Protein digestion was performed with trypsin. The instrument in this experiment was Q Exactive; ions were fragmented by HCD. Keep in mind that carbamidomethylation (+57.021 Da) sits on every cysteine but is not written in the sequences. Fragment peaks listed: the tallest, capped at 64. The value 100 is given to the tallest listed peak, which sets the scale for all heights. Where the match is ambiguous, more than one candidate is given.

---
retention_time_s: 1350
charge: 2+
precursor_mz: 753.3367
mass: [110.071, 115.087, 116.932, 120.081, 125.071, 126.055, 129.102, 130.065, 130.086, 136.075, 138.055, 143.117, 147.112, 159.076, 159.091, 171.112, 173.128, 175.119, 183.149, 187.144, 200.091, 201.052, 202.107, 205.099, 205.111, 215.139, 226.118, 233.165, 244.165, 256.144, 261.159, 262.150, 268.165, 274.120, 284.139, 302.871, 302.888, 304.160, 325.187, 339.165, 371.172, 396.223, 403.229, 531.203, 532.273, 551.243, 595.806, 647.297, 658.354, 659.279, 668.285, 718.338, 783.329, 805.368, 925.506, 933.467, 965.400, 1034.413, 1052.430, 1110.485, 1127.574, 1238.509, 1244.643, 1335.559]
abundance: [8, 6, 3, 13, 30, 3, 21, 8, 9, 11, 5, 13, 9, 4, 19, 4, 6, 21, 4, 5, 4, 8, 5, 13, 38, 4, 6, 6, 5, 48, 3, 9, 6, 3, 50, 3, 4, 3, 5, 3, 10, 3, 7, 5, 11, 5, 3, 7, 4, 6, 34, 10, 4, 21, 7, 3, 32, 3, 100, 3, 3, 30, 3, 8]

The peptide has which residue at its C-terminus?
The residue is arginine (R).

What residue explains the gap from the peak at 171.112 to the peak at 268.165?
It works out to 97.053, which fits proline (P) (residue mass 97.053).

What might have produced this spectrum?
GLPWSCSADEVQ[+0.9840]R
Assignment confidence: near certain

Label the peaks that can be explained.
{"1052.430": "y9", "284.139": "internal PW", "256.144": "internal PW-CO", "668.285": "y11^2", "965.400": "y8", "1238.509": "y10", "175.119": "y1", "805.368": "y7", "159.091": "immonium W", "143.117": "a2", "532.273": "y4", "371.172": "internal PWS", "718.338": "y6", "1335.559": "y11", "647.297": "y5", "403.229": "y3", "268.165": "b3", "659.279": "y11-H2O^2", "531.203": "internal PWSC", "159.076": "internal SA", "171.112": "b2", "1034.413": "y9-H2O", "274.120": "internal WS", "304.160": "y2"}

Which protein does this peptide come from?
Heterogeneous nuclear ribonucleoprotein H (Hnrnph1, O35737), residues 17 to 29.

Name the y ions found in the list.
y1, y2, y3, y4, y5, y6, y7, y8, y9, y10 and y11.

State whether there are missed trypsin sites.
No, none.

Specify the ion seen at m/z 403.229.
The signal at m/z 403.229 is annotated y3: the last 3 residues (VQR), charge 1+.